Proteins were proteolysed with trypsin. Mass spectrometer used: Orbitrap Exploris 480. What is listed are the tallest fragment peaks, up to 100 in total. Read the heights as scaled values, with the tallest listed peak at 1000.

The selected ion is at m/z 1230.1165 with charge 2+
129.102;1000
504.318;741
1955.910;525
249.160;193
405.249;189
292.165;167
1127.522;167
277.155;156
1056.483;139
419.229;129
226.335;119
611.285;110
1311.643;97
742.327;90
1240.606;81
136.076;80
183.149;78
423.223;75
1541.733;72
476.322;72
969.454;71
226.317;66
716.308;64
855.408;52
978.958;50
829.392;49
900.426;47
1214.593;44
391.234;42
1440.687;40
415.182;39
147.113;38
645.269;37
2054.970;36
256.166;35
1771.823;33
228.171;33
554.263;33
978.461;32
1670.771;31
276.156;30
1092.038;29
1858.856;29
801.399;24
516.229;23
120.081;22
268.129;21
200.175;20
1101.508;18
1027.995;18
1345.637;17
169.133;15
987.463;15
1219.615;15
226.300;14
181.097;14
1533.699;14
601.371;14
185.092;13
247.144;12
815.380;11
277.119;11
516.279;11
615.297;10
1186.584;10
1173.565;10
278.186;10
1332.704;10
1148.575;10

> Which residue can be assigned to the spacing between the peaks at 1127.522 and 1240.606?
The two peaks differ by 113.084; this matches leucine or isoleucine (L/I), residue mass 113.084.

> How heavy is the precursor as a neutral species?
It is 2458.218 Da, since (m/z − 1.00728) × 2 gives that value.

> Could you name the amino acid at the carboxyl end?
Lysine (K)

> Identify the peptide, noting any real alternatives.
IYKVPSTETEALASNLMGMFEK (confidence 99%)

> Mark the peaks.
147.11  y1
276.16  y2
423.22  y3
554.26  y4
611.29  y5
742.33  y6
855.41  y7
969.45  y8
1056.48  y9
1127.52  y10
1240.61  y11
1311.64  y12
1440.69  y13
1541.73  y14
1670.77  y15
1771.82  y16
1858.86  y17
1955.91  y18
978.46  y18^2+
2054.97  y19
1028.00  y19^2+
1092.04  y20^2+
1173.57  y21^2+
277.16  b2
405.25  b3
504.32  b4
601.37  b5
1148.58  b10
1219.62  b11
1332.70  b12
129.10  y1-18
249.16  a2
476.32  a4
185.09  int. PS
200.18  int. KV-28
228.17  int. KV
256.17  int. ALA
277.12  int. FE
292.17  int. YK
391.23  int. YKV
415.18  int. PSTE
516.23  int. PSTET
645.27  int. PSTETE
120.08  imm F
136.08  imm Y
978.96  y18^2+ isotope

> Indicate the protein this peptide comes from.
Rab GDP dissociation inhibitor alpha (Gdi1, P50398), residues 116 to 137.